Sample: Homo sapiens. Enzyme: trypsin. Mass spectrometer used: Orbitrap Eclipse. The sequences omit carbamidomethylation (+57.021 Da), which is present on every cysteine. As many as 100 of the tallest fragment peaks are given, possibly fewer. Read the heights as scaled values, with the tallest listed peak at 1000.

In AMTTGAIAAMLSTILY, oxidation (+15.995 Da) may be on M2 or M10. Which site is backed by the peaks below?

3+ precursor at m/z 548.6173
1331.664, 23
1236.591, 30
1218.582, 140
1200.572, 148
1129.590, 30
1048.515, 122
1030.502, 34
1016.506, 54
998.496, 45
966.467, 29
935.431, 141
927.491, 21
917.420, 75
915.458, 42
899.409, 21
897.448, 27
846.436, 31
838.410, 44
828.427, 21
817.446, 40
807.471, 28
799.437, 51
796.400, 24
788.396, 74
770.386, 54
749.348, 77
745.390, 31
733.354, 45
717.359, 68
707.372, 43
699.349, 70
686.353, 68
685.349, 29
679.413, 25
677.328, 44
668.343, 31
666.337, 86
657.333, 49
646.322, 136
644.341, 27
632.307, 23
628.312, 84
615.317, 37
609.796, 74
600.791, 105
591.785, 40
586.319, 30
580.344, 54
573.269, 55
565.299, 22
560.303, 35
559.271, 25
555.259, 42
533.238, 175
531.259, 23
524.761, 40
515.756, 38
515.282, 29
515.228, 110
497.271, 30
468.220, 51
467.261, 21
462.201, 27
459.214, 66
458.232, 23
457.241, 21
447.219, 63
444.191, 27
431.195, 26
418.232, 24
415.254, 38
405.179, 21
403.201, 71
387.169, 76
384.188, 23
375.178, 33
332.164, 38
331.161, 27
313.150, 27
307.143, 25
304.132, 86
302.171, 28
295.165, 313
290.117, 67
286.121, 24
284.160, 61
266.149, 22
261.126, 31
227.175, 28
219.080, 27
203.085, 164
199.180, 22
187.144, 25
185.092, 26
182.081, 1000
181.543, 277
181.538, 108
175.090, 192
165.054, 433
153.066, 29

A modification at M10 accounts for b2 at 203.085, b6 at 533.238 and b7 at 646.322, whereas one at M2 does not. The answer is M10, corresponding to AMTTGAIAAM[Oxidation]LSTILY.

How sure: near certain, 99%
Fragment assignments: 182.08 [y1], 295.17 [y2], 175.09 [a2], 533.24 [b6], 203.09 [b2], 935.43 [b10], 1218.58 [b13-18], 646.32 [b7], 1048.52 [b11], 515.23 [b6-18], 304.13 [b3], 628.31 [b7-18], 387.17 [b4-18], 917.42 [b10-18], 788.40 [b9], 403.20 [int(IAAM[Oxidation])], 699.35 [b8-18], 717.36 [b8], 290.12 [int(AAM[Oxidation])], 284.16 [int(LST-18)], 770.39 [b9-18], 332.16 [int(AM[Oxidation]L)], 415.25 [int(LSTI)], 1030.50 [b11-18], 261.13 [int(M[Oxidation]L)], 1236.59 [b13], 227.18 [int(IL)], 302.17 [int(LST)], 331.16 [int(TTGA)], 444.19 [b5-18], 219.08 [int(AM[Oxidation])], 462.20 [b5], 286.12 [b3-18], 1331.66 [b14-18], 199.18 [int(IL-28)], 405.18 [b4], 927.49 [y8]